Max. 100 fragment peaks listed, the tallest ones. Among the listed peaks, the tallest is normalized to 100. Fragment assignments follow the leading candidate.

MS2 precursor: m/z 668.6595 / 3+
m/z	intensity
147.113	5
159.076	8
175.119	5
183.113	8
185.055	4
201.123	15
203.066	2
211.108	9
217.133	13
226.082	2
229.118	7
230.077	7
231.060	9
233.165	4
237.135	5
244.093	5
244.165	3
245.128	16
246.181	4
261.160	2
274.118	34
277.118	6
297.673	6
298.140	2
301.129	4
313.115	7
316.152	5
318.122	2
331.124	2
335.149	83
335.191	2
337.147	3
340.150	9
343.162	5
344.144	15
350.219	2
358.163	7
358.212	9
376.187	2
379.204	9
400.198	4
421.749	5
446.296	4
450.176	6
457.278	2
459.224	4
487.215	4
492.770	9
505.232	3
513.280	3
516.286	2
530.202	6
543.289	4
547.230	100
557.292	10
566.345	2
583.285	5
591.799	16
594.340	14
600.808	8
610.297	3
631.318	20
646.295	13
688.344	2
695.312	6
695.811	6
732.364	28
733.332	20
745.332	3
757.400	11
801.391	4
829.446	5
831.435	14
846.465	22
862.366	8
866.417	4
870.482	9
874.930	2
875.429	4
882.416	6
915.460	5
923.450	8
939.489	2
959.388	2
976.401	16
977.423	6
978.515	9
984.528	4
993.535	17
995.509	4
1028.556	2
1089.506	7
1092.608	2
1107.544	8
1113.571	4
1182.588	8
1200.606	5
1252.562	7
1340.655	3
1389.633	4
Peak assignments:
175.119  y1 +R
335.149  y2 +C(cam)
450.176  y3 +D
547.230  y4 +P
274.118  y4^2
646.295  y5 +V
733.332  y6 +S
862.366  y7 +E
1089.506  y9 +IN
1252.562  y10 +Y
1389.633  y11 +H
695.312  y11^2
801.391  y13^2 +IV
874.930  y14^2 +F
923.450  y15^2 +P
159.076  b2 +AS
516.286  b5 +PFI
915.460  b8 +VHY
1028.556  b9 +I
318.122  y2-17
530.202  y4-17
358.163  y6-18^2
959.388  y8-17
866.417  y14-17^2
1340.655  b12-18
217.133  internal-PF-28
226.082  internal-NE-18
233.165  internal-FI-28
237.135  internal-VH
244.093  internal-NE
245.128  internal-PF
261.160  internal-FI
298.140  internal-ESV-18
301.129  internal-HY
313.115  internal-NES-18
316.152  internal-ESV
331.124  internal-NES
350.219  internal-IVH
358.212  internal-PFI
400.198  internal-VHY
457.278  internal-PFIV
513.280  internal-IVHY
594.340  internal-PFIVH
757.400  internal-PFIVHY
695.811  y11^2 13C
Candidate: ASPFIVHYINESVPDC(cam)R - 99%
PTMs: carbamidomethylation on C16 | Chemical formula: C89H134N24O27S | Calculated mass: 2002.9571 Da | Mass error: -0.2 ppm | Matched intensity: 54% | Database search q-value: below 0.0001 | Source protein: ribose-phosphate diphosphokinase (NEMVEDRAFT_v1g238966, A7RKP7) | Residues: 155-171 | Neutral mass: 2002.957 Da

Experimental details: Origin (species): Nematostella vectensis. Digestion protease: trypsin. Fragmentation was carried out by HCD, with Q Exactive as the instrument.